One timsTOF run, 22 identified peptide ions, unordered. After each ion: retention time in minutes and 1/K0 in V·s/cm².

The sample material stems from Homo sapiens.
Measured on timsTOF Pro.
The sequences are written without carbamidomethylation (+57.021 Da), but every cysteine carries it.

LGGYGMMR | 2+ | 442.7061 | 35.7 min | 0.795
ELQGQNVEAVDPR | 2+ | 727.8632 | 36.3 min | 0.992
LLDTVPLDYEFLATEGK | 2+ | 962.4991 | 90.8 min | 1.161
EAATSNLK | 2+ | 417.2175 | 5.4 min | 0.758
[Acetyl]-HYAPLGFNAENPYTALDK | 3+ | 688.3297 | 36.4 min | 0.875
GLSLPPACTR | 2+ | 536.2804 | 40.8 min | 0.859
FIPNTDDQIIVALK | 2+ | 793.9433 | 73.4 min | 1.069
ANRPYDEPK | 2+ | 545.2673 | 10.3 min | 0.875
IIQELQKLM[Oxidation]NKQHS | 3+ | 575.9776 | 54.8 min | 0.853
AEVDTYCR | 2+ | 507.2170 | 20.9 min | 0.837
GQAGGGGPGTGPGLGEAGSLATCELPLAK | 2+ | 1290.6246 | 72.3 min | 1.326
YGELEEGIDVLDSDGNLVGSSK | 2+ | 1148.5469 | 80.5 min | 1.259
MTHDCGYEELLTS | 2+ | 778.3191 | 54.2 min | 1.029
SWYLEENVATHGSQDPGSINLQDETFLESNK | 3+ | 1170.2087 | 77.8 min | 1.106
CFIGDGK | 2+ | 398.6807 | 25.8 min | 0.773
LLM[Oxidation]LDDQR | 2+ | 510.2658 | 39.7 min | 0.857
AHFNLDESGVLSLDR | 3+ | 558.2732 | 62.9 min | 0.812
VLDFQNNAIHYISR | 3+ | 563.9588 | 59.5 min | 0.865
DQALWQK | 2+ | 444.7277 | 33.6 min | 0.792
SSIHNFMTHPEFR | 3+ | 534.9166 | 41.0 min | 0.856
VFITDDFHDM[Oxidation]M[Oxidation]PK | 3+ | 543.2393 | 48.4 min | 0.862
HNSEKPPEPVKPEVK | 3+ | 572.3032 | 20.0 min | 0.870